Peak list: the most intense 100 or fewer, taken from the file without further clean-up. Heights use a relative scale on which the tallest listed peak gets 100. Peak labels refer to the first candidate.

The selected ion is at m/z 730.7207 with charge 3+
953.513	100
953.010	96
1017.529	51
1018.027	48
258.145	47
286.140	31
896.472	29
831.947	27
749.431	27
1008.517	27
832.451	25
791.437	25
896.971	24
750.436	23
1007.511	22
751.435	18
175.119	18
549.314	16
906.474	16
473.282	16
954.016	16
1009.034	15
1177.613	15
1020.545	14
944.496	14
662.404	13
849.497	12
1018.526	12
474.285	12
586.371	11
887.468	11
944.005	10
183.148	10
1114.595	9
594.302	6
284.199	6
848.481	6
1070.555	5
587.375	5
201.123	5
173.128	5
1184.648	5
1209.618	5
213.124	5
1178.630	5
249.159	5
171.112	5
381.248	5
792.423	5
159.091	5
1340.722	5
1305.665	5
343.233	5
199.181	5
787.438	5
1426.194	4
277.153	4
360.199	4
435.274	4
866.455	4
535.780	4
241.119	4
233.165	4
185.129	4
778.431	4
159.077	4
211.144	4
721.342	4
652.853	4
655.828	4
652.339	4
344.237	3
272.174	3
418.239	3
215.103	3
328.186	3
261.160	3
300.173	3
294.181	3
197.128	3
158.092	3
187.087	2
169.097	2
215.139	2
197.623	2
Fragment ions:
- 175.119: y1 +R
- 435.274: y3 +FL
- 549.314: y4 +N
- 662.404: y5 +I
- 791.437: y6 +E
- 906.474: y7 +D
- 1007.511: y8 +T
- 1177.613: y10 +GL
- 831.947: y14^2
- 896.472: y15^2 +E
- 953.010: y16^2 +L
- 1017.529: y17^2 +E
- 286.140: b2 +[Carbamidomethyl]-VE
- 1070.555: b9
- 535.780: b9^2
- 1008.517: b17^2
- 158.092: y1-NH3
- 418.239: y3-NH3
- 887.468: y15-H2O^2
- 944.005: y16-H2O^2
- 944.496: y16-NH3^2
- 1009.034: y17-NH3^2
- 258.145: a2
- 171.112: internal-GL
- 197.128: internal-LT-H2O
- 215.139: internal-LT
- 233.165: internal-FL-CO
- 261.160: internal-FL
- 832.451: y14^2+i
- 896.971: y15^2+i
- 953.513: y16^2+i
- 954.016: y16^2+2i
- 1018.027: y17^2+i
- 1018.526: y17^2+2i
Interpretation: [Carbamidomethyl]-VELESRLEGLTDEINFLR
Confidence: fairly high
Could also be: none
Mods: carbamidomethylation on the N-terminus
Elemental formula: C95H156N26O33
Protein match: Keratin, type II cytoskeletal 8 (KRT8, P05787)
Location: 208-225

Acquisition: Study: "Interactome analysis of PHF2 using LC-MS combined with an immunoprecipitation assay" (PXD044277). Sample source (organism): Homo sapiens. The sample: strain: HepG2; material: cells; genotype: overexpression of Flag/SBP-tagged PHF2; extract: streptavidin affinity pull-down; treatment: bait: Flag/SBP-PHF2. Protein cleavage by trypsin. Mass spectrometer: Q Exactive. Fragmentation method: HCD.